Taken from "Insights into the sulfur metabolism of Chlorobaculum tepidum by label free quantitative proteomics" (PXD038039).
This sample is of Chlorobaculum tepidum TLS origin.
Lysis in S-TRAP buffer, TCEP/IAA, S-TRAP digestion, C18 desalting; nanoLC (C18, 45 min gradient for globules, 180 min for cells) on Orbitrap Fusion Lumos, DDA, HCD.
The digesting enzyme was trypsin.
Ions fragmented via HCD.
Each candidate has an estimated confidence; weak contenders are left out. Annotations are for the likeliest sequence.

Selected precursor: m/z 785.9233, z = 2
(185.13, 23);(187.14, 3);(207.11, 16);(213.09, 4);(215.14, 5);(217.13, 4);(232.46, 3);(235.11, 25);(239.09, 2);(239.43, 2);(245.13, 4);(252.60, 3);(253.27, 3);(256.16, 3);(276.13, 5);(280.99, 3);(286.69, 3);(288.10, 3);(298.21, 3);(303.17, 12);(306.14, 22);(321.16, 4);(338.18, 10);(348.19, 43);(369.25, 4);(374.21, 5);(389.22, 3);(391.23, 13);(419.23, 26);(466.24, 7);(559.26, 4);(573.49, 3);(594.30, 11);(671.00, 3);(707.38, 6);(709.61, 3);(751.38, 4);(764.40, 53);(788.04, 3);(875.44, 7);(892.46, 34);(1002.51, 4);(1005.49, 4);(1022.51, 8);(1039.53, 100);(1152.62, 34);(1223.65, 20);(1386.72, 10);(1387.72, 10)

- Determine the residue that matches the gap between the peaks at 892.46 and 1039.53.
  Gap: 147.07 | Match: phenylalanine (F) | Residue mass: 147.07

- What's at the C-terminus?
  Arginine, written R.

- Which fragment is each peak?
  185.13: b2
207.11: int AY-28
235.11: int AY
276.13: int FQ
306.14: int AYA
321.16: y2-17
338.18: y2
348.19: b3
389.22: int IFQ
391.23: a4
419.23: b4
466.24: y3
594.30: y4
707.38: y5
764.40: y6
875.44: y7-17
892.46: y7
1022.51: y8-17
1039.53: y8
1152.62: y9
1223.65: y10
1386.72: y11
1387.72: y11+i

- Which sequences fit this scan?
  IAYAIFQGLQQYR (secure, 99%)